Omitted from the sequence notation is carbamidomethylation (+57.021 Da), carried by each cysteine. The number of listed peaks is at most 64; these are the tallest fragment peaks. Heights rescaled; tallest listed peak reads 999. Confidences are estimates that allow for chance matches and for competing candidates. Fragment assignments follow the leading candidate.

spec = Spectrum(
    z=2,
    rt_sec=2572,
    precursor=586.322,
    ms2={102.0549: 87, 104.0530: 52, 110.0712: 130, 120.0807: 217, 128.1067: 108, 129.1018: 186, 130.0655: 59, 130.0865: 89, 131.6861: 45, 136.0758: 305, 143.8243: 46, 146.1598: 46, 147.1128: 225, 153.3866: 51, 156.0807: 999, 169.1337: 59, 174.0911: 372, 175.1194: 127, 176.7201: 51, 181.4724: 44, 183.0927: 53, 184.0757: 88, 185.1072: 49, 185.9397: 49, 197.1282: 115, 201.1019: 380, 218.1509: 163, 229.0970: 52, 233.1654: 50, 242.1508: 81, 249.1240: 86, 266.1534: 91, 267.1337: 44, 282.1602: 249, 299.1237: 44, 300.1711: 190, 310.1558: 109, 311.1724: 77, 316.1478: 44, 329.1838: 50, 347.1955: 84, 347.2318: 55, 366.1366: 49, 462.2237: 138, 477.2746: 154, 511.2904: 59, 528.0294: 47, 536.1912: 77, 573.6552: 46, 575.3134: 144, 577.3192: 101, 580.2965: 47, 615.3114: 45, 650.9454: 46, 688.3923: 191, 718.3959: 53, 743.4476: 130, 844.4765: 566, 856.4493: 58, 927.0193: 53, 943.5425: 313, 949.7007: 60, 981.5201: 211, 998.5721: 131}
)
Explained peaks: y1 = 147.1128, y2 = 218.1509, y3 = 347.1955, y4 = 462.2237, y5 = 575.3134, y6 = 688.3923, y8 = 844.4765, y9 = 943.5425, b1 = 229.0970, y1-H2O = 129.1018, y1-NH3 = 130.0865, y3-H2O = 329.1838, b2-H2O = 310.1558, a1 = 201.1019, a2 = 300.1711, precursor-H2O(2+) = 577.3192, Imm-E = 102.0549
Top candidate: (ac)-WVGVILDEAK
Reliability: high, 99%
Other contenders: -
Modified residues: acetylation on the N-terminus
Elemental formula: C55H86N12O16
Calculated mass: 1170.6285 Da
Explained intensity: 37%
Bonds covered: 8 of 9
Protein: Dynactin subunit 1 (DCTN1, Q14203)
Protein positions: 57-66
Organism: Homo sapiens

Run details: The sample comes from Homo sapiens. Digestion: trypsin. Fragmentation | HCD.